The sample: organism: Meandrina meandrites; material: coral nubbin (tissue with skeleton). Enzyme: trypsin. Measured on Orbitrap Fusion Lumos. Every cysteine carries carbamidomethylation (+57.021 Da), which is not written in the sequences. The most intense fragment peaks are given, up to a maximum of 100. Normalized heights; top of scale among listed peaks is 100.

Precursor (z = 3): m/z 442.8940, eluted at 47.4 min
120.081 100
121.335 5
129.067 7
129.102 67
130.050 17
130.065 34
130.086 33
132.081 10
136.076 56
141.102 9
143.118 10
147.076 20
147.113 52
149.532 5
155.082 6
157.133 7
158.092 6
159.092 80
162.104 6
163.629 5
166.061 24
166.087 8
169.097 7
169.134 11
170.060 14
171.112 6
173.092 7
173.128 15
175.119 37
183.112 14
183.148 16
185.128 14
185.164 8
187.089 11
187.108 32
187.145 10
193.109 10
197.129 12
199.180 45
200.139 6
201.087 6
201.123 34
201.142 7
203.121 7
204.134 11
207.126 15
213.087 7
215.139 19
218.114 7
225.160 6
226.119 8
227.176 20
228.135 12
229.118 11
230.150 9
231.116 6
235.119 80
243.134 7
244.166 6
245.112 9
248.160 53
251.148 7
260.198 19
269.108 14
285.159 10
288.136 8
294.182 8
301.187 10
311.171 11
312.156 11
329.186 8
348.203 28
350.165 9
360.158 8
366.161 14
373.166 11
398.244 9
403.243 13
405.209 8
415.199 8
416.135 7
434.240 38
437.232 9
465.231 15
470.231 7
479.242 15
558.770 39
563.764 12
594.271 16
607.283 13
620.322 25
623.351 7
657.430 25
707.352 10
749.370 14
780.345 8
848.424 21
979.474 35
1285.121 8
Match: LPHMVEWWTK
Estimated confidence: secure, 99%
Modifications: none
Calculated monoisotopic mass: 1325.6591 Da
Error: +0.8 ppm
Matched intensity: 36%
Measured neutral mass: 1325.660 Da
Annotation:
ion	m/z
y1	147.113
y2	248.160
y3	434.240
y4	620.322
y5	749.370
y6	848.424
y7	979.474
y8++	558.770
y9++	607.283
b3	348.203
b4	479.242
b6	707.352
y1-H2O	129.102
y1-NH3	130.086
y2-H2O	230.150
b4-H2O++	231.116
a2	183.148
internal-MVE	360.158
internal-PHM	366.161
internal-VEW	415.199
internal-PHMV	465.231
internal-PHMVE	594.271
internal-PHMVEW	780.345
imm W	159.092